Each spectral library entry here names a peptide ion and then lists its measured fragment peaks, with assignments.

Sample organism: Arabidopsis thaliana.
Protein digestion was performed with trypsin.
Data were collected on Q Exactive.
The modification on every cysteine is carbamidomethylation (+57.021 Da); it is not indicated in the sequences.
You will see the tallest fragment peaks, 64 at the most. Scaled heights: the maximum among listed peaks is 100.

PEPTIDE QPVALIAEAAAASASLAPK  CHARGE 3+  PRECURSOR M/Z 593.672
129.103=67 [y(1)-H2O]
130.065=15
130.086=37 [y(1)-NH3]
136.076=62
143.081=7 [internal AA]
143.118=29 [internal VA-CO]
147.113=29 [y(1)]
159.092=32
169.133=7 [internal PV-CO]
171.112=9 [internal VA]
175.120=22
183.149=14
187.144=18
197.129=9 [internal PV]
199.180=9
201.087=20 [internal AE]
201.123=15 [internal SL]
211.143=4
226.155=13 [y(2)-H2O]
239.096=15
242.151=16
244.166=100 [y(2)]
254.149=8
268.167=4 [internal PVA]
280.167=14
285.010=41
299.061=17
315.204=27 [y(3)]
341.181=8
351.206=4
355.070=59
357.065=4
379.198=44 [b(4)-NH3]
447.263=4
483.257=3
490.303=15
492.286=39 [b(5)-NH3]
509.308=14 [b(5)]
515.324=13 [y(5)]
544.271=4
577.336=8
586.357=8 [y(6)]
604.387=13 [b(6)-H2O]
605.369=24 [b(6)-NH3]
622.391=22 [b(6)]
673.390=49 [y(7)]
675.419=20 [b(7)-H2O]
676.412=15 [b(7)-NH3]
690.425=15
693.432=19 [b(7)]
744.428=45 [y(8)]
804.461=37 [b(8)-H2O]
815.461=17 [y(9)]
822.469=45 [b(8)]
823.485=14
875.501=16 [b(9)-H2O]
1050.526=15
1051.514=8
Probability correct: 99%